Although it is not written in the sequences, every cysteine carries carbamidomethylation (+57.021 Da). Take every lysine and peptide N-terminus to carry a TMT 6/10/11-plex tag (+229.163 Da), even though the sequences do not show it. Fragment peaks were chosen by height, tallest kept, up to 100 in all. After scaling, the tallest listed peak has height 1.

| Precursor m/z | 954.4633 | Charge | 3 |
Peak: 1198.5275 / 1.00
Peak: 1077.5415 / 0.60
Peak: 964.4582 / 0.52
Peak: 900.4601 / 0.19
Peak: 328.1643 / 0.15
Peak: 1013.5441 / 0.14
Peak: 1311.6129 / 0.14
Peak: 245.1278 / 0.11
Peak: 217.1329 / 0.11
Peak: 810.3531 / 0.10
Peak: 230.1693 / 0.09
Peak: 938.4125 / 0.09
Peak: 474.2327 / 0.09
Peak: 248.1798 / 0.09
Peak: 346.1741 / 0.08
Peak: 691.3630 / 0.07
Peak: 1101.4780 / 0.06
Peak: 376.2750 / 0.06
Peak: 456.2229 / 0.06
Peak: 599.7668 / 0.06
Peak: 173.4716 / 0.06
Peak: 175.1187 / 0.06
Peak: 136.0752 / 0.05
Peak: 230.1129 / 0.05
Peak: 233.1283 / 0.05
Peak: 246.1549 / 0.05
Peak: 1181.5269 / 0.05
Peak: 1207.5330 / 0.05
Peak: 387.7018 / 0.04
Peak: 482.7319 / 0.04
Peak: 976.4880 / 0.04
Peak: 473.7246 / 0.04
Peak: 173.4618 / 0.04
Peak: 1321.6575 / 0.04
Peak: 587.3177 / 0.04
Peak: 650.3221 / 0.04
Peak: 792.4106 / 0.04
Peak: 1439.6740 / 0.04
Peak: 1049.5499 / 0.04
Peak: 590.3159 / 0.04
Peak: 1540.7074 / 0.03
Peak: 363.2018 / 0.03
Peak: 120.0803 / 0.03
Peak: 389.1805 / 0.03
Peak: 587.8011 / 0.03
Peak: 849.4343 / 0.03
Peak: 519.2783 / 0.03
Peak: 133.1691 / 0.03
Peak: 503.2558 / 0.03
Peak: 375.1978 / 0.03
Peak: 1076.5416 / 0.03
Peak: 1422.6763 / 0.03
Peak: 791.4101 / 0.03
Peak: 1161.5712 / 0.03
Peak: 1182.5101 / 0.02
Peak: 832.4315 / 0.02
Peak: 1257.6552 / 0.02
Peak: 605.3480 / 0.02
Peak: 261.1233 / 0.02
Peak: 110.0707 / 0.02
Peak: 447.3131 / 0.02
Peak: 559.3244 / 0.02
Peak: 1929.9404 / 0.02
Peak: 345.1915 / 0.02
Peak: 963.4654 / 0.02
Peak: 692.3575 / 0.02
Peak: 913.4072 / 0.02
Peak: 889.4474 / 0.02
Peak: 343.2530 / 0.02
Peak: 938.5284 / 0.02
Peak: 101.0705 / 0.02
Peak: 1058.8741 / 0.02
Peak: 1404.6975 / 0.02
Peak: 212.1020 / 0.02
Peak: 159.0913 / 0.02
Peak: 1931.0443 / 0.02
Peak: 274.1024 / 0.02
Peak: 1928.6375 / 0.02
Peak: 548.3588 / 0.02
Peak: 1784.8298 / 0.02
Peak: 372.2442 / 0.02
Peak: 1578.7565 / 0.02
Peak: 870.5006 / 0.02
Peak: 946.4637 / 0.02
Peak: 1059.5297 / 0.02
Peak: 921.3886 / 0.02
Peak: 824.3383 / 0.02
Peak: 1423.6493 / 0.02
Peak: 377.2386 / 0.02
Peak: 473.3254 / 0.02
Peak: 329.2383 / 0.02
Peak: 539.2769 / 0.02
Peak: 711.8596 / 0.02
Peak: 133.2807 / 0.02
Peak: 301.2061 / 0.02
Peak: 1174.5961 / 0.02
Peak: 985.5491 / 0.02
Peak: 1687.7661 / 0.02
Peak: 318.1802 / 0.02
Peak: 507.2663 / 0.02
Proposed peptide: AAM[+15.9949]ATTGDLPFTQLPYQCFQEAR 99%
Mods: oxidation on M3
Formula: C123[13C]4H194N31[15N]O39S2
Calculated mass: 2860.3727 Da
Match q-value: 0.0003
From protein: Large ribosomal subunit protein mL38 (CTHT_0028920, G0S7V2)
Residues: 104-126
Observed mass: 2860.368 Da
Order not fixed by the main ion series: none
Explained peaks: y9 1198.53; b9 1077.54; b8 964.46; b8-CH4SO 900.46; int(PFT-H2O) 328.16; b9-CH4SO 1013.54; y10 1311.61; int(PF) 245.13; int(PF-CO) 217.13; y6 810.35; whole tag 230.17; y7 938.41; int(PFTQ) 474.23; int(PFT) 346.17; b5 691.36; y8 1101.48; y9++ 599.77; y1 175.12; immonium Y 136.08; int(TQ) 230.11; int(PY-CO) 233.13; y2 246.15; b11 1321.66; int(PFTQL) 587.32; y5 650.32; b6 792.41; y11 1439.67; a9 1049.55; b4 590.32; y12 1540.71; immonium F 120.08; int(PYQ) 389.18; b7 849.43; b3 519.28; y4 503.26; y3 375.20; int(PY) 261.12; immonium Q 101.07; b12-H2O 1404.70; int(TQ-H2O) 212.10; int(TGD) 274.10; y14 1784.83; b2 372.24; b9-H2O 1059.53; y7-NH3 921.39; int(PYQCFQ) 824.34; b1 301.21; b10 1174.60

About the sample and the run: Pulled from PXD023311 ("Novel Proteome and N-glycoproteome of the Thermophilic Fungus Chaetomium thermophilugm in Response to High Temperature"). Species of origin: Thermochaetoides thermophila. Sample details: strain: CGMCC 3.17990; material: mycelium; medium: CCM medium; time: 3 days growth; temperature: 30, 50 and 55 °C mixed in one TMT set; fraction: 8. Proteolysis: trypsin. Mass spectrometer Q Exactive Plus, fragmentation HCD.